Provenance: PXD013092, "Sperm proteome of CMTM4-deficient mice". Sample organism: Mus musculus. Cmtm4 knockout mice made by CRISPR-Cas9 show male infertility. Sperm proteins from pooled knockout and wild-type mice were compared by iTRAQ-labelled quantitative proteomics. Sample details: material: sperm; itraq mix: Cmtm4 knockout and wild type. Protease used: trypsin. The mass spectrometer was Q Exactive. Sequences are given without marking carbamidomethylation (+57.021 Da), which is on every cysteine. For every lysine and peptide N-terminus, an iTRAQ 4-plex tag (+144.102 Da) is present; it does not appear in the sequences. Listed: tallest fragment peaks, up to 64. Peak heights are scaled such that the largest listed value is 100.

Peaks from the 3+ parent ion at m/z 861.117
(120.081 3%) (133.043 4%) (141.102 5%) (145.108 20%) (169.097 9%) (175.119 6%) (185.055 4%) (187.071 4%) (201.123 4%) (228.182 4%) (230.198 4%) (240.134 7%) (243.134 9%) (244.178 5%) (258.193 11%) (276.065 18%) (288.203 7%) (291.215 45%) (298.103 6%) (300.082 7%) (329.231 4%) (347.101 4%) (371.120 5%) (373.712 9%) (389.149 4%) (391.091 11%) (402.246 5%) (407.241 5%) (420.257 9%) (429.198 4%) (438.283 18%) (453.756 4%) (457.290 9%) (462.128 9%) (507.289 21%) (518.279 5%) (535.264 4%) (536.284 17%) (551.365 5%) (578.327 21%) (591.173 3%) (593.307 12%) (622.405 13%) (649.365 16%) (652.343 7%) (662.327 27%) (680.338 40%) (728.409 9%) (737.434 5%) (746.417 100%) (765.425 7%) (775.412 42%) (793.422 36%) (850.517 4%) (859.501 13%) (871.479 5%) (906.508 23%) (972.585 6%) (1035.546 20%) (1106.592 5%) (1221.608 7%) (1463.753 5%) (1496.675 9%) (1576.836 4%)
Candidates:
1. VYEGSILEADCDILIPAASEK - 0.99
Molecular formula: C108[13C]6H185N25[15N]2O38S; Backbone bonds with an ion: 19 of 20; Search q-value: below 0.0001; From protein: Glutamate dehydrogenase 1, mitochondrial (Glud1, P26443); Residues: 366-386
Fragment assignments: 746.42: y6; 291.22: y1; 775.41: b6-H2O; 680.34: b5; 793.42: b6; 662.33: b5-H2O; 906.51: b7; 507.29: y3; 578.33: y4; 1035.55: b8; 145.11: intact tag; 276.07: internal-DC; 536.28: b3; 649.37: y5; 859.50: y7; 593.31: b4; 391.09: internal-DCD; 420.26: y2; 728.41: y6-H2O; 243.13: internal-LE; 169.10: internal-PA; 373.71: y6 2+; 1496.68: b12; 462.13: internal-ADCD; 652.34: a5; 765.43: a6; 240.13: internal-PAA; 1221.61: b10; 972.59: y8; 1106.59: b9; 407.24: b2; 244.18: b1; 402.25: y2-H2O; 141.10: internal-PA-CO; 518.28: b3-H2O; 187.07: internal-EG; 389.15: internal-CDI; 133.04: C(cam) immonium; 201.12: internal-SI; 429.20: internal-LEAD; 347.10: internal-ADC